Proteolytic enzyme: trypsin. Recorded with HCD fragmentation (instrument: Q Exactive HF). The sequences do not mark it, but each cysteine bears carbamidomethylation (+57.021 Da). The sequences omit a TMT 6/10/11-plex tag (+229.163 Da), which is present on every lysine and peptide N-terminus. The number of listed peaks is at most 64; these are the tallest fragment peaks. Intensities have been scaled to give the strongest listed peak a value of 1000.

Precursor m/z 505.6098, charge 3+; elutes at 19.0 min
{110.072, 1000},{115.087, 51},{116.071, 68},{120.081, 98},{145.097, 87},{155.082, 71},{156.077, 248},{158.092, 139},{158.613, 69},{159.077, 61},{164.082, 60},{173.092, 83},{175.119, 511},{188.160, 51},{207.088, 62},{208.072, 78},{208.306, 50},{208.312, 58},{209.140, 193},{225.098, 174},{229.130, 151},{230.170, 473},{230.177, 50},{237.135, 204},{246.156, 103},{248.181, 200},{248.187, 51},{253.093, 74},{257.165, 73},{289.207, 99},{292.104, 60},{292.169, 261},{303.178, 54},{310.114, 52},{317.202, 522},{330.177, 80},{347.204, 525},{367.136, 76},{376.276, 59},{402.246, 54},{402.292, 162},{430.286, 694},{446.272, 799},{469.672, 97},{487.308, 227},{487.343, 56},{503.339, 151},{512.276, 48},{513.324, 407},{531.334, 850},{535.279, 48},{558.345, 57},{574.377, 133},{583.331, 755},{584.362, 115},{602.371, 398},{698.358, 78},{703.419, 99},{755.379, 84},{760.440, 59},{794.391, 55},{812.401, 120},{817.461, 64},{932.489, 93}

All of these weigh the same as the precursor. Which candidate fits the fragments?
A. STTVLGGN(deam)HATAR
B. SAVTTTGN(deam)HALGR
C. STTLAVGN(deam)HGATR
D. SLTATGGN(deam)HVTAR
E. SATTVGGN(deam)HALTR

Option D, SLTATGGN(deam)HVTAR. In terms of matched b and y ions, the counts are 4 for A, 3 for B, 5 for C, 18 for D and 2 for E.

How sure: secure, 99%
Peak labels: y1 = 175.119 | y2 = 246.156 | y3 = 347.204 | y4 = 446.272 | y5 = 583.331 | y5²⁺ = 292.169 | y6 = 698.358 | y7 = 755.379 | y8 = 812.401 | b1 = 317.202 | b2 = 430.286 | b3 = 531.334 | b4 = 602.371 | b5 = 703.419 | b6 = 760.440 | b7 = 817.461 | b8 = 932.489 | b9²⁺ = 535.279 | y1-NH3 = 158.092 | y2-NH3 = 229.130 | y3-NH3 = 330.177 | y8-H2O = 794.391 | b3-H2O = 513.324 | b4-H2O = 584.362 | a1 = 289.207 | a2 = 402.292 | a3 = 503.339 | a4 = 574.377 | int(TA-CO) = 145.097 | int(TA-H2O) = 155.082 | int(TG) = 159.077 | int(TA) = 173.092 | int(HV-CO) = 209.140 | int(N(deam)H-CO) = 225.098 | int(HV) = 237.135 | int(N(deam)H) = 253.093 | int(GN(deam)H) = 310.114 | int(GGN(deam)H) = 367.136 | Imm-H = 110.072 | tag ion = 230.170